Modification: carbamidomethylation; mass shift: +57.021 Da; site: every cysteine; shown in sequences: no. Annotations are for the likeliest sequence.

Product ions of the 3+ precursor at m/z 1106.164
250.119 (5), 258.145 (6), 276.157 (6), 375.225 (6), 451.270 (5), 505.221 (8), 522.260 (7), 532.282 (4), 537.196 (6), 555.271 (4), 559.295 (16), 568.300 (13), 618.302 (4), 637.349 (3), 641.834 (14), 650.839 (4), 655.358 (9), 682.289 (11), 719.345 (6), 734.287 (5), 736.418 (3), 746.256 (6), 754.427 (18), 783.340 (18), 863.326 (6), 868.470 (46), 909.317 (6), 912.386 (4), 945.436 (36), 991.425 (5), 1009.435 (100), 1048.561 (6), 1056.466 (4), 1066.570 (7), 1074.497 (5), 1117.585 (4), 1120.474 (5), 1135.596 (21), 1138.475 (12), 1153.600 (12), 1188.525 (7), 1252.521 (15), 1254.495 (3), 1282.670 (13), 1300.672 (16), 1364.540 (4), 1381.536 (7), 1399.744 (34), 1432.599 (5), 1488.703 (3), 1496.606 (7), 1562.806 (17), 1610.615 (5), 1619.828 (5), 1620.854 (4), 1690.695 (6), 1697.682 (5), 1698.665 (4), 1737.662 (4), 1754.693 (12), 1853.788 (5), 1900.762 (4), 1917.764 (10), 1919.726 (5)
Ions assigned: 276.157 (y2) | 375.225 (y3) | 522.260 (y4) | 682.289 (y5) | 783.340 (y6) | 912.386 (y7) | 1009.435 (y8) | 505.221 (y8^2+) | 1138.475 (y9) | 1252.521 (y10) | 1496.606 (y12) | 1697.682 (y14) | 1754.693 (y15) | 1917.764 (y16) | 451.270 (b4) | 655.358 (b6) | 754.427 (b7) | 868.470 (b8) | 1066.570 (b10) | 1153.600 (b11) | 1300.672 (b12) | 650.839 (b12^2+) | 1399.744 (b13) | 1562.806 (b14) | 1619.828 (b15) | 258.145 (y2-18) | 719.345 (y6-64) | 945.436 (y8-64) | 991.425 (y8-18) | 1120.474 (y9-18) | 1188.525 (y10-64) | 1364.540 (y11-17) | 1432.599 (y12-64) | 1690.695 (y15-64) | 1737.662 (y15-17) | 637.349 (b6-18) | 736.418 (b7-18) | 1048.561 (b10-18) | 1135.596 (b11-18) | 568.300 (b11-18^2+) | 1282.670 (b12-18) | 641.834 (b12-18^2+) | 532.282 (internal-PTSFV) | 734.287 (internal-PETCM[Oxidation]V)
Best hit: LTVHGFVNPTSFVYGSNDENEPETCM[Oxidation]VEK
Match probability: 0.99
PTMs: oxidation on M26 | Chemical formula: C143H214N36O51S2 | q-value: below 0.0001 | Protein: Integrin alpha-4 (ITGA4, P13612) | Observed mass: 3315.470 Da | Residues the ladder does not order: L1-H4, G5-F6, P9-T10, S16-N17, D18-E19, E28-K29

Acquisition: The sample material stems from Homo sapiens. The sample: time: 7 h; method: label-free. The proteins underwent trypsin digestion. Fragmentation mode: HCD.